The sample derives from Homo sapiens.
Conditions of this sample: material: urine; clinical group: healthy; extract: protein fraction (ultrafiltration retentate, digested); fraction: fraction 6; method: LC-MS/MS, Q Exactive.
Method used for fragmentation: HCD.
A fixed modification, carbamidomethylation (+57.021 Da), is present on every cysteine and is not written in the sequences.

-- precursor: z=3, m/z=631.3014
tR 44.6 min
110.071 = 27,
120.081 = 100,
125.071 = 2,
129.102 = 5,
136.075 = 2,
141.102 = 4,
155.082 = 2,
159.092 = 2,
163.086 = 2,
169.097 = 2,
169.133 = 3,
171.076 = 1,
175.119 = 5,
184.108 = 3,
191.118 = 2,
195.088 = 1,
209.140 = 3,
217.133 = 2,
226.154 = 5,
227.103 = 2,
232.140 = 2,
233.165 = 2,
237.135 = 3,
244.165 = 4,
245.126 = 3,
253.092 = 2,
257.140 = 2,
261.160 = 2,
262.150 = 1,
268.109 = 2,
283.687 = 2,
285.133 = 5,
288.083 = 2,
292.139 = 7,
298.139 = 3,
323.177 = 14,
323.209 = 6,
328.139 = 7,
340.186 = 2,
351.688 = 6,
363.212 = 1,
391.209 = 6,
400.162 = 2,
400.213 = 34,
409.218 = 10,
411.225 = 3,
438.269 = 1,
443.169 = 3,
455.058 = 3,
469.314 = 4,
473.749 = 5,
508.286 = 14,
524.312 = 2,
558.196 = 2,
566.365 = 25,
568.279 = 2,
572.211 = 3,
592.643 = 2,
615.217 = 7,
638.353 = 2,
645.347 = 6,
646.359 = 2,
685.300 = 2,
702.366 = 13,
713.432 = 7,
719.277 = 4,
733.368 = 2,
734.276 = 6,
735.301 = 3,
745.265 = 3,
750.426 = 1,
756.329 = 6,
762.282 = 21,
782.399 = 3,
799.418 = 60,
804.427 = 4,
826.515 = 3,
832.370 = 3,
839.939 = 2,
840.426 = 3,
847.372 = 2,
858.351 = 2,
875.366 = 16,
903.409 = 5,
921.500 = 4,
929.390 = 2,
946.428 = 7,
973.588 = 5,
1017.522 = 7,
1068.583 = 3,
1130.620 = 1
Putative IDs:
* (+43.01)-FHDDGFLAFPGHVFSR (99%)
Molecular formula: C89H118N24O23; Monoisotopic mass: 1890.8802 Da; Mass error: +1.2 ppm; Matched intensity: 68%; Backbone bonds with an ion: 14 of 15; Source protein: Basement membrane-specific heparan sulfate proteoglycan core protein (HSPG2, P98160); Position in protein: 4206-4221; Taxon: Homo sapiens; Observed mass: 1890.882 Da; Order not fixed by the main ion series: F1-H2
Explained peaks:
mz,ion
110.07,immonium H
120.08,immonium F
155.08,internal PG
163.09,a1
175.12,y1
195.09,internal GH
209.14,internal HV-CO
233.17,internal FL-CO
237.14,internal HV
245.13,y2-NH3
253.09,internal HD
261.16,internal FL
262.15,y2
288.08,internal DDG
292.14,internal PGH
323.18,y5^2
328.14,b2
351.69,y6^2
391.21,y3-H2O
400.21,y7^2
409.22,y3
443.17,b3
473.75,y8^2
508.29,y4
558.20,b4
615.22,b5
645.35,y5
702.37,y6
762.28,b6
782.40,y7-NH3
799.42,y7
847.37,a7
875.37,b7
1017.52,y9
1130.62,y10
Likely co-fragmented peptide: APELLGGPSVFLFPPKPK, charge 3, m/z 632.03; its peaks: b2 169.10, y2 244.17, b3 298.14, b4 411.23, y4 469.31, y5 566.37, b7 638.35, y6 713.43, y7 826.52, b10 921.50, y8 973.59